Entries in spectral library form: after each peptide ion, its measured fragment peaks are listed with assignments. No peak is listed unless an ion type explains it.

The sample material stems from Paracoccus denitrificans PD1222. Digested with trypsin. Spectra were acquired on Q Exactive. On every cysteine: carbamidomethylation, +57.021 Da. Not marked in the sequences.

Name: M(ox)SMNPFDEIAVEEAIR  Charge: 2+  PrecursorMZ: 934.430
[175.119,216] y_1
[217.064,83] b_2-18
[235.075,100] b_2
[288.203,166] y_2
[348.105,95] b_3-18
[359.240,157] y_3
[360.156,77] internal PFD
[366.116,150] b_3
[452.162,90] a_4
[462.149,52] b_4-18
[463.133,45] b_4-17
[474.199,43] internal NPFD
[480.159,186] b_4
[488.285,161] y_4
[489.198,73] internal PFDE
[560.184,48] b_5-17
[617.327,359] y_5
[694.860,103] y_12^2
[716.398,271] y_6
[787.432,682] y_7
[900.519,333] y_8
[1011.548,51] y_9-18
[1029.560,337] y_9
[1144.584,331] y_10
[1291.655,178] y_11
[1388.708,1000] y_12
[1502.747,260] y_13
Confidence in the match: 98%

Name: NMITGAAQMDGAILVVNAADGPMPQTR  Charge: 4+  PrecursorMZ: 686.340
[200.104,102] internal AQ
[213.159,118] internal LV
[214.119,145] internal VN
[218.096,313] a_2
[227.175,78] internal IL
[244.093,118] internal DGA
[246.091,409] b_2
[251.144,130] y_4^2
[257.125,60] internal NAA
[276.168,82] y_2
[285.156,630] internal VNA
[355.234,64] internal GAIL
[357.178,84] internal DGAI
[359.175,327] b_3
[365.190,96] y_6^2
[372.151,76] internal NAAD
[375.135,64] internal QMD
[460.223,89] b_4
[484.255,89] y_4-17
[501.279,1000] y_4
[571.258,63] b_6-17
[588.284,148] b_6
[632.322,91] y_5
[642.299,85] b_7-17
[659.322,125] b_7
[729.371,423] y_6
[786.394,756] y_7
[901.420,564] y_8
[972.456,279] y_9
[1043.497,119] y_10
[1139.532,72] y_11-18
[1144.487,91] b_12-17
[1157.542,212] y_11
[1161.497,118] b_12
[1256.608,142] y_12
[1355.675,68] y_13
Confidence in the match: 99%